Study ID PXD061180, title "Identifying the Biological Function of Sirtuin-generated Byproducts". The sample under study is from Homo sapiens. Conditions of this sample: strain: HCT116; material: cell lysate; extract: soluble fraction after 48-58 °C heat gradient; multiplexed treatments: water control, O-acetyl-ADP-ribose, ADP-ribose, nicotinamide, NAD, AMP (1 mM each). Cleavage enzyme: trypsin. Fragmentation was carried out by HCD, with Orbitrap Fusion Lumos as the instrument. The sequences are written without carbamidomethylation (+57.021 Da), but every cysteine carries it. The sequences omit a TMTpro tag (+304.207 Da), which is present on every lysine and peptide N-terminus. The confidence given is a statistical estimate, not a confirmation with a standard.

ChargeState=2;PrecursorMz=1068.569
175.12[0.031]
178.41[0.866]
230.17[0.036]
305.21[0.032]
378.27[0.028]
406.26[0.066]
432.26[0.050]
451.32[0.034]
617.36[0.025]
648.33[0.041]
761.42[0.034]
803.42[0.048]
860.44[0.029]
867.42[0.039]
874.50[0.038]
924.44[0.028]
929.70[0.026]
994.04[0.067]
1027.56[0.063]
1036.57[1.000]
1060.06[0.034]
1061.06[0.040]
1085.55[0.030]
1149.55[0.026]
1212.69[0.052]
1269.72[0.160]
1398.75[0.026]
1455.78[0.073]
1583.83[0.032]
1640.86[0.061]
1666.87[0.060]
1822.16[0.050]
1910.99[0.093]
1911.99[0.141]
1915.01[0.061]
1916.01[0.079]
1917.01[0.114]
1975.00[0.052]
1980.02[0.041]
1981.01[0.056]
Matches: {"TM[+15.9949]QGEGPQLLLSEAVSR": 0.99}
Mods: oxidation on M2; Molecular formula: C84[13C]7H155N23[15N]2O31S; Monoisotopic mass: 2135.1217 Da; Share of listed intensity explained: 51%; Backbone bonds with an ion: 12 of 16; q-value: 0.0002; Protein: Large proline-rich protein BAG6 (BAG6, P46379); Residues: 1053-1069; Species: Homo sapiens; Precursor neutral mass: 2135.123 Da; Residues the ladder does not order: P7-Q8, S12-E13, A14-S16
Identified fragments:
175.12  y1
305.21  intact tag
378.27  a1
406.26  b1
432.26  y4
617.36  b3-64
648.33  y6
761.42  y7
803.42  b5-64
860.44  b6-64
867.42  b5
874.50  y8
924.44  b6
1036.57  precursor-64(2+)
1060.06  precursor-17(2+)
1085.55  b8-64
1149.55  b8
1212.69  y11
1269.72  y12
1398.75  y13
1455.78  y14
1583.83  y15
1666.87  y16-64